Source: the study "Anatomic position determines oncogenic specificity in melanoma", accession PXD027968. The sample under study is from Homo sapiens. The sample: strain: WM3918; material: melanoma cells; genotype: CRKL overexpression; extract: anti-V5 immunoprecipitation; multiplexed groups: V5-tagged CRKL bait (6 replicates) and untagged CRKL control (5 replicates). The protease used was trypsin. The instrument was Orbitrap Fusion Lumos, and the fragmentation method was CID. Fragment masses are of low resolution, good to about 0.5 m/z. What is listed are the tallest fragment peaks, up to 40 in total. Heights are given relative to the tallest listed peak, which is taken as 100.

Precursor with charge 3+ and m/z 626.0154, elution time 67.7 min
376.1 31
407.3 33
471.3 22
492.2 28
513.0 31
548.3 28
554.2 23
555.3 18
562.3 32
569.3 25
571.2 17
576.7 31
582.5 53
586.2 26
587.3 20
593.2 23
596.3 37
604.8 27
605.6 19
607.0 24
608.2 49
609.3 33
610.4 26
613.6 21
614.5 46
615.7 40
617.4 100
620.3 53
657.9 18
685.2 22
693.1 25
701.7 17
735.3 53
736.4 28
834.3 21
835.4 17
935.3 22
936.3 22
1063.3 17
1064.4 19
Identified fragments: {"b5++": 407.3, "b6++": 471.3, "y4": 492.2, "b8-H2O++": 562.3, "b3-NH3": 569.3, "b8++": 571.2, "y13+++": 582.5, "b3": 586.2, "y10++": 596.3, "y5": 607.0, "precursor-H2O+++": 620.3, "b4": 685.2, "b10++": 693.1, "y6": 735.3, "y6 iso1": 736.4, "y7": 834.3, "y8": 935.3, "y9": 1063.3}
Possible peptides:
1. MPK[TMT6plex]VQQTVQDLFGR [99%]
Chemical formula: C80[13C]4H139N22[15N]O23S
Theoretical neutral mass: 1875.0239 Da
Precursor mass error: +0.2 ppm
Protein match: Stress-70 protein, mitochondrial (HSPA9, P38646)
Location: 392-405
Observed mass: 1875.024 Da